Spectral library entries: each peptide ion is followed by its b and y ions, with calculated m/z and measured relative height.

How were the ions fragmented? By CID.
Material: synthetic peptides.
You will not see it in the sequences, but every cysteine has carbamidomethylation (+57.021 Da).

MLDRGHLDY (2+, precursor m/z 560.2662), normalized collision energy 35
(182.081,24) "y1";
(245.132,19) "b2";
(274.129,1) "y4^2+";
(287.144,1) "b5^2+";
(297.108,70) "y2";
(355.674,116) "b6^2+";
(360.159,23) "b3";
(380.690,9) "y6^2+";
(410.192,24) "y3";
(412.216,253) "b7^2+";
(438.204,22) "y7^2+";
(469.729,999) "b8^2+";
(494.746,34) "y8^2+";
(516.260,22) "b4";
(547.251,9) "y4";
(573.281,17) "b5";
(604.273,9) "y5";
(710.340,229) "b6";
(760.374,33) "y6";
(823.424,134) "b7";
(875.401,62) "y7";
(938.451,16) "b8";
(988.485,16) "y8"

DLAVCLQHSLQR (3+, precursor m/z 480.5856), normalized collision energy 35
(152.092,1) "y2^2+";
(175.119,1) "y1";
(229.118,124) "b2";
(300.155,64) "b3";
(303.178,5) "y2";
(320.680,16) "y5^2+";
(384.709,10) "y6^2+";
(399.224,31) "b4";
(416.262,2) "y3";
(441.251,19) "y7^2+";
(469.232,17) "b8^2+";
(503.294,2) "y4";
(512.748,6) "b9^2+";
(521.267,216) "y8^2+";
(559.254,3) "b5";
(569.290,2) "b10^2+";
(570.801,325) "y9^2+";
(606.319,999) "y10^2+";
(633.319,1) "b11^2+";
(640.353,1) "y5";
(662.861,2) "y11^2+";
(672.339,3) "b6";
(768.411,1) "y6";
(800.397,3) "b7";
(881.495,1) "y7";
(1024.488,1) "b9"

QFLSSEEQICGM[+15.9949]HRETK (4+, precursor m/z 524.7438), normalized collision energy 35
(189.105,8) "y3^2+";
(224.126,5) "y5^3+";
(248.160,121) "y2";
(267.156,17) "y4^2+";
(273.138,4) "y6^3+";
(276.134,51) "b2";
(292.145,19) "y7^3+";
(335.685,21) "y5^2+";
(345.488,85) "y8^3+";
(377.203,16) "y3";
(383.183,145) "y9^3+";
(389.218,57) "b3";
(409.203,16) "y6^2+";
(425.869,132) "y10^3+";
(437.714,210) "y7^2+";
(468.883,165) "y11^3+";
(476.250,81) "b4";
(511.898,285) "y12^3+";
(517.729,999) "y8^2+";
(533.304,7) "y4";
(540.908,401) "y13^3+";
(563.282,18) "b5";
(569.919,646) "y14^3+";
(574.271,982) "y9^2+";
(607.614,460) "y15^3+";
(616.938,95) "b15^3+";
(638.300,694) "y10^2+";
(650.621,23) "b16^3+";
(656.637,79) "y16^3+";
(670.363,26) "y5";
(692.325,90) "b6";
(702.822,243) "y11^2+";
(767.343,73) "y12^2+";
(782.332,11) "b13^2+";
(810.859,52) "y13^2+";
(817.398,12) "y6";
(821.368,42) "b7";
(860.383,6) "b14^2+";
(874.420,6) "y7";
(910.917,5) "y15^2+";
(924.904,1) "b15^2+";
(949.426,52) "b8";
(1062.510,6) "b9"

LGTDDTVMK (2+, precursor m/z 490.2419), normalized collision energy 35
(147.113,58) "y1";
(171.113,207) "b2";
(272.160,127) "b3";
(278.153,144) "y2";
(354.665,1) "y6^2+";
(377.222,67) "y3";
(387.187,223) "b4";
(405.189,403) "y7^2+";
(433.700,38) "y8^2+";
(478.269,226) "y4";
(502.214,105) "b5";
(593.296,245) "y5";
(603.262,13) "b6";
(702.330,77) "b7";
(708.323,396) "y6";
(809.371,999) "y7";
(833.371,128) "b8";
(866.392,615) "y8"

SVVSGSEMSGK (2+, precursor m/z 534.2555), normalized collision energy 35
(187.108,340) "b2";
(204.134,28) "y2";
(276.128,3) "y5^2+";
(286.176,225) "b3";
(291.166,73) "y3";
(348.155,3) "y7^2+";
(373.208,146) "b4";
(391.671,9) "y8^2+";
(422.207,53) "y4";
(430.230,33) "b5";
(441.205,824) "y9^2+";
(490.740,43) "y10^2+";
(517.262,126) "b6";
(551.249,57) "y5";
(638.281,107) "y6";
(646.304,26) "b7";
(695.303,409) "y7";
(777.345,41) "b8";
(782.335,785) "y8";
(864.377,56) "b9";
(881.403,999) "y9";
(921.398,76) "b10";
(980.472,1) "y10"

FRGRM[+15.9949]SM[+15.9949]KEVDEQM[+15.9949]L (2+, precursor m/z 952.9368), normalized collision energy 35
(279.137,7) "y2";
(304.177,22) "b2";
(361.198,14) "b3";
(407.196,13) "y3";
(449.705,7) "b7^2+";
(517.299,49) "b4";
(536.238,73) "y4";
(577.757,13) "y9^2+";
(578.273,89) "b9^2+";
(621.273,265) "y10^2+";
(627.808,43) "b10^2+";
(651.265,7) "y5";
(664.335,3) "b5";
(685.321,999) "b11^2+";
(749.842,175) "b12^2+";
(750.334,175) "y6";
(751.367,12) "b6";
(801.352,19) "y13^2+";
(813.872,32) "b13^2+";
(887.389,93) "b14^2+";
(898.402,54) "b7";
(1007.471,28) "y8";
(1026.497,16) "b8";
(1155.540,15) "b9";
(1241.539,36) "y10";
(1254.608,10) "b10";
(1369.635,91) "b11";
(1498.678,7) "b12";
(1601.697,27) "y13";
(1757.798,5) "y14"

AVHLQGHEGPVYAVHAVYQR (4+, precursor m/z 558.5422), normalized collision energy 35
(171.113,27) "b2";
(175.119,38) "y1";
(211.132,17) "b4^2+";
(233.624,9) "y3^2+";
(248.470,5) "b7^3+";
(258.473,15) "y6^3+";
(275.161,12) "b5^2+";
(283.158,6) "y4^2+";
(291.484,22) "b8^3+";
(291.496,22) "y7^3+";
(303.178,19) "y2";
(308.172,157) "b3";
(310.491,30) "b9^3+";
(315.175,17) "y8^3+";
(318.677,11) "y5^2+";
(369.530,28) "y9^3+";
(372.201,213) "b7^2+";
(387.206,400) "y6^2+";
(421.256,57) "b4";
(430.219,57) "b12^3+";
(434.903,103) "y11^3+";
(436.722,350) "b8^2+";
(436.741,350) "y7^2+";
(465.233,144) "b9^2+";
(466.241,230) "y3";
(472.259,88) "y8^2+";
(496.925,29) "y13^3+";
(532.607,534) "b15^3+";
(542.611,112) "y14^3+";
(549.314,534) "b5";
(553.791,4) "y9^2+";
(556.286,1) "b16^3+";
(563.294,37) "b11^2+";
(565.309,224) "y4";
(589.309,57) "b17^3+";
(603.325,24) "y10^2+";
(604.304,105) "y16^3+";
(606.336,27) "b6";
(636.346,550) "y5";
(643.664,60) "b18^3+";
(644.825,253) "b12^2+";
(651.851,290) "y11^2+";
(680.344,999) "b13^2+";
(680.362,999) "y12^2+";
(686.350,20) "b19^3+";
(687.685,688) "y18^3+";
(720.708,39) "y19^3+";
(729.878,273) "b14^2+";
(743.395,69) "b7";
(744.883,333) "y13^2+";
(773.405,208) "y6";
(813.413,12) "y14^2+";
(841.924,28) "y15^2+";
(872.437,53) "b8";
(872.474,53) "y7";
(883.460,9) "b17^2+";
(905.953,24) "y16^2+";
(929.459,28) "b9";
(943.511,22) "y8";
(962.495,3) "y17^2+";
(964.992,6) "b18^2+";
(1026.512,1) "b10";
(1106.574,7) "y9";
(1125.580,3) "b11";
(1205.643,4) "y10";
(1288.643,3) "b12";
(1359.680,2) "b13";
(1359.717,2) "y12"

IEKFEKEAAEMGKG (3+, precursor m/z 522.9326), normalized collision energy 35
(186.118,30) "b3^2+";
(196.602,1) "y4^2+";
(204.134,25) "y2";
(243.134,112) "b2";
(261.123,90) "y5^2+";
(261.156,90) "y3";
(324.174,9) "b5^2+";
(332.160,19) "y7^2+";
(371.229,40) "b3";
(388.221,40) "b6^2+";
(392.196,112) "y4";
(396.681,16) "y8^2+";
(452.742,91) "b7^2+";
(460.729,87) "y9^2+";
(488.261,158) "b8^2+";
(518.297,13) "b4";
(523.779,1) "b9^2+";
(525.250,2) "y10^2+";
(588.301,62) "b10^2+";
(592.276,123) "y6";
(598.784,343) "y11^2+";
(647.340,130) "b5";
(653.821,91) "b11^2+";
(662.832,999) "y12^2+";
(663.313,999) "y7";
(682.332,77) "b12^2+";
(727.353,301) "y13^2+";
(746.379,21) "b13^2+";
(775.435,60) "b6";
(792.356,65) "y8";
(904.477,9) "b7";
(920.451,13) "y9";
(975.515,14) "b8";
(1046.552,3) "b9";
(1049.493,4) "y10";
(1175.594,3) "b10";
(1196.562,10) "y11";
(1306.635,1) "b11"

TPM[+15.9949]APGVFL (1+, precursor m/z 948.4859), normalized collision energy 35
(279.170,10) "y2";
(346.143,13) "b3";
(378.239,5) "y3";
(417.180,125) "b4";
(435.260,2) "y4";
(514.233,38) "b5";
(532.313,999) "y5";
(571.254,37) "b6";
(603.350,204) "y6";
(670.323,576) "b7";
(750.385,128) "y7";
(817.391,450) "b8";
(847.438,54) "y8"

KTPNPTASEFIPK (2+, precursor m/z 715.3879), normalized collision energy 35
(230.150,46) "b2";
(244.166,393) "y2";
(327.203,17) "b3";
(357.250,38) "y3";
(396.219,15) "y7^2+";
(399.211,72) "b8^2+";
(441.246,21) "b4";
(446.742,2) "y8^2+";
(463.733,15) "b9^2+";
(495.269,76) "y9^2+";
(504.318,97) "y4";
(537.267,30) "b10^2+";
(538.298,6) "b5";
(552.290,42) "y10^2+";
(593.809,32) "b11^2+";
(600.817,999) "y11^2+";
(633.361,29) "y5";
(639.346,36) "b6";
(642.335,158) "b12^2+";
(651.340,595) "y12^2+";
(710.383,1) "b7";
(720.393,116) "y6";
(791.430,49) "y7";
(797.415,14) "b8";
(892.477,18) "y8";
(926.458,110) "b9";
(989.530,707) "y9";
(1073.526,63) "b10";
(1103.573,30) "y10";
(1186.610,955) "b11";
(1200.626,700) "y11";
(1283.663,51) "b12";
(1301.674,83) "y12"